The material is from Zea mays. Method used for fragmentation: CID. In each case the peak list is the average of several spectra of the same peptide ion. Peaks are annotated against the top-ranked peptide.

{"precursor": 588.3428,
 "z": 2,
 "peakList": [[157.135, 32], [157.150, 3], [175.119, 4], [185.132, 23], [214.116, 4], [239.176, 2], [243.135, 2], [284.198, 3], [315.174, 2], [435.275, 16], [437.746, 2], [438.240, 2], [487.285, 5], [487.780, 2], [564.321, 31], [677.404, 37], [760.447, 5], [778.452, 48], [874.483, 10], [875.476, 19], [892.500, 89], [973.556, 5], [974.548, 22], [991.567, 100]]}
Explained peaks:
175.119: y1 +R
435.275: y3 +FL
564.321: y4 +E
677.404: y5 +L
778.452: y6 +T
892.500: y7 +N
991.567: y8 +V
185.132: b2 +AI
284.198: b3 +V
760.447: y6-H2O
874.483: y7-H2O
875.476: y7-NH3
437.746: y7-H2O^2
438.240: y7-NH3^2
973.556: y8-H2O
974.548: y8-NH3
487.285: y8-H2O^2
487.780: y8-NH3^2
157.135: a2
214.116: internal VN
243.135: internal LE
315.174: internal VNT
Possible peptides:
- AIVNTLEFLR | 99%
PTMs: none
Elemental formula: C54H90N14O15
Explained intensity: 99%
Backbone bonds with an ion: 7 of 9